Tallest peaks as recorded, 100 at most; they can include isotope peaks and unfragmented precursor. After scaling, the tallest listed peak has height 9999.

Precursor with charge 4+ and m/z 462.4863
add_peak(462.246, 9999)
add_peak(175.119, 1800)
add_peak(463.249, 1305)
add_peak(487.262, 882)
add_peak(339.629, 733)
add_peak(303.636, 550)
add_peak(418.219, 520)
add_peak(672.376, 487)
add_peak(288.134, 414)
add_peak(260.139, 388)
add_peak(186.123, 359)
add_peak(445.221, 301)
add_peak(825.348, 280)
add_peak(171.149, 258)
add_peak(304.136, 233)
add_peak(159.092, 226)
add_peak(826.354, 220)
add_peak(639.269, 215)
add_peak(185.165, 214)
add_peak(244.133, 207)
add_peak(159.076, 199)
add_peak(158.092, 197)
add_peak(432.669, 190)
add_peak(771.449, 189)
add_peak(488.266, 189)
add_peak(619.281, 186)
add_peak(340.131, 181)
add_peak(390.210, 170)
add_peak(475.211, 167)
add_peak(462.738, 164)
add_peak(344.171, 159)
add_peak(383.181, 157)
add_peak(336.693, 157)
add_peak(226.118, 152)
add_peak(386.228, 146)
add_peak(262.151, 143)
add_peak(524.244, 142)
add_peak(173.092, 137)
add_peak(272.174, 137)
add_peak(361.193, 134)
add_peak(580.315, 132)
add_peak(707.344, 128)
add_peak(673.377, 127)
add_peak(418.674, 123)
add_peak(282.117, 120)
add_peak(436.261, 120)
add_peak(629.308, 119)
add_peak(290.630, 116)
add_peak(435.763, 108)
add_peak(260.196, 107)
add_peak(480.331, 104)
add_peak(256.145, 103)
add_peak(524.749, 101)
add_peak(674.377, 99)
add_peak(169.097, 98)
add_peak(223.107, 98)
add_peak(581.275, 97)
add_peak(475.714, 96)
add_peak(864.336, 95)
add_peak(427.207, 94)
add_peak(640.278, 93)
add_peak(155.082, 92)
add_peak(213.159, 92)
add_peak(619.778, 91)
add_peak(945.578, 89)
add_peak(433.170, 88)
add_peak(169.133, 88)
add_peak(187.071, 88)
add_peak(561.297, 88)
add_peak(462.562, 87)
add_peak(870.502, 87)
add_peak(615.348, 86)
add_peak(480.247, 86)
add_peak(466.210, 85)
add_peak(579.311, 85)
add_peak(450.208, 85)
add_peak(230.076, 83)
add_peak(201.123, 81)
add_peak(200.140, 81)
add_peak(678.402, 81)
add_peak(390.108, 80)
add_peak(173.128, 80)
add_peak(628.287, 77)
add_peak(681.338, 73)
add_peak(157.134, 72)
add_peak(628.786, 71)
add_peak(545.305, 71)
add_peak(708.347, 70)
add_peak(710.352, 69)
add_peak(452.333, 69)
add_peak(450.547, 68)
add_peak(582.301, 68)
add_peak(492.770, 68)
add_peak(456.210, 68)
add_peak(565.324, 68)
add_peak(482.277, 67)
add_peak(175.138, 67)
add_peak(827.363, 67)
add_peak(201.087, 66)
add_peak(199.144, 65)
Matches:
- AKNPNDWIVVGKPQSR + a calcium ion in place of two protons (+37.947 Da) (site open) (confidence 0.90)
Source protein: Glutamate and aspartate transporter subunit periplasmic-binding component of ABC superfamily (gltI, Q1LRE1)
Explained peaks:
y_1-NH3: 158.092
imm W: 159.092
y_1: 175.119
b_2: 200.140
y_4(2+): 244.133
y_2: 262.151
y_6(2+): 336.693
b_6(2+): 339.629
b_6(2+) isotope: 340.131
y_7(2+): 386.228
y_3: 390.210
b_7(2+): 432.669
b_7(2+) isotope: 433.170
y_8(2+): 435.763
y_8(2+) isotope: 436.261
y_4: 487.262
y_4 isotope: 488.266
y_5: 615.348
y_6: 672.376
y_6 isotope: 673.377
y_6 2nd isotope: 674.377
y_12-NH3(2+): 710.352
y_7: 771.449
b_7: 864.336
y_8: 870.502

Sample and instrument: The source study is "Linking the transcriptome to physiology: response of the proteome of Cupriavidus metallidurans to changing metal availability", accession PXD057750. The sample was obtained from Cupriavidus metallidurans CH34. Sample details: medium: Tris-buffered mineral salt medium with sodium gluconate. Proteins were digested with trypsin. Instrument used: Orbitrap Exploris 480. Fragmentation used: HCD.